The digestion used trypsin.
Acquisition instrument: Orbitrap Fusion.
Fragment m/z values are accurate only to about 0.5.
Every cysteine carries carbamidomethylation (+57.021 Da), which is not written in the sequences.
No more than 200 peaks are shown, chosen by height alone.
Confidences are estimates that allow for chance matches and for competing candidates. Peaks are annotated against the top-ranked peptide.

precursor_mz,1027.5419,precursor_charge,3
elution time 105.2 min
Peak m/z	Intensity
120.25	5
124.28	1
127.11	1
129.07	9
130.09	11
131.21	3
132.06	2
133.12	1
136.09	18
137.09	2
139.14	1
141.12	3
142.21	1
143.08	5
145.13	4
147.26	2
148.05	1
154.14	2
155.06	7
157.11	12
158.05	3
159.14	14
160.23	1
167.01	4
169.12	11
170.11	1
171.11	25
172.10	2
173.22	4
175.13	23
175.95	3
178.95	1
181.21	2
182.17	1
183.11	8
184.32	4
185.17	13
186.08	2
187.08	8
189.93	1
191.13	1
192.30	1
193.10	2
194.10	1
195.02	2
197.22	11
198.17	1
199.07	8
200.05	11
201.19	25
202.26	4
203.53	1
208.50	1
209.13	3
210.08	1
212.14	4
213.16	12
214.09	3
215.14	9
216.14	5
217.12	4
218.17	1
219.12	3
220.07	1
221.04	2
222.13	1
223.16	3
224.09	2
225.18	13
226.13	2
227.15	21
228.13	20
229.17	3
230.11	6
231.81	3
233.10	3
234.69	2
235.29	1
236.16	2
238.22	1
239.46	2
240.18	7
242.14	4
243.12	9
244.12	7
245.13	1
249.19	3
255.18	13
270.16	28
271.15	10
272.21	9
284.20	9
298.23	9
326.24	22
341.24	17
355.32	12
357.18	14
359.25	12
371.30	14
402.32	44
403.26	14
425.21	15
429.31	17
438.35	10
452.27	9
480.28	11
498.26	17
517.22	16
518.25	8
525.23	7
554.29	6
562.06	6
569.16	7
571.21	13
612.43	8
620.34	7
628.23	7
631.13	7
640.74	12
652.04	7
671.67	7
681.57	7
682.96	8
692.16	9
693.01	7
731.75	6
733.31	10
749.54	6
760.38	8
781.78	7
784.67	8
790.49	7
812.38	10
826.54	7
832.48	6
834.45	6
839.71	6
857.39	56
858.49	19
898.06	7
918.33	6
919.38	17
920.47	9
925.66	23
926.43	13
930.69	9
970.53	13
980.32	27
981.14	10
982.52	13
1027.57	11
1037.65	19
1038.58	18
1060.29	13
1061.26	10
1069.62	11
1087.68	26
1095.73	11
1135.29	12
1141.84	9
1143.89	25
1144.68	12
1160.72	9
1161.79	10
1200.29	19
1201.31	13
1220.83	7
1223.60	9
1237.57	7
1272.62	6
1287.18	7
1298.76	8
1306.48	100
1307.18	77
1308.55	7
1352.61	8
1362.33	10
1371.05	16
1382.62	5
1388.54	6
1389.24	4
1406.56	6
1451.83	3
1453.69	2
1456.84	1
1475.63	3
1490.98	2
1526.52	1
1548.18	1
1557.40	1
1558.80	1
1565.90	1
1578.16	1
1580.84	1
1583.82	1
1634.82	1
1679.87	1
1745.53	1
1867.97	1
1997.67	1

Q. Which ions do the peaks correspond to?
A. [(175.13, "y1"), (173.22, "y3^2"), (402.32, "y4"), (517.22, "y5"), (733.31, "y7"), (832.48, "y8"), (919.38, "y9"), (1160.72, "y11"), (930.69, "y17^2"), (980.32, "y18^2"), (1037.65, "y19^2"), (692.16, "y19^3"), (1143.89, "y21^2"), (1200.29, "y22^2"), (1306.48, "y24^2"), (1371.05, "y25^2"), (171.11, "b2"), (270.16, "b3"), (341.24, "b4"), (1308.55, "b13"), (157.11, "y1-18"), (452.27, "b5-18"), (143.08, "a2"), (242.14, "a3"), (403.26, "y4 isotope"), (920.47, "y9 isotope")]

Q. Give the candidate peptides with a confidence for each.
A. LGVAEPDLLVDVSRLDLDQISVTDDGAVR
Confidence in the match: 99%
Other possibilities: none in contention

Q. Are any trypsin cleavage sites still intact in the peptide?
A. Missed cleavages: 1; C-terminal to R14.

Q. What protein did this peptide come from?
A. Oxidoreductase, molybdopterin-binding subunit (MSMEG_0685, A0QQA5), residues 40 to 68.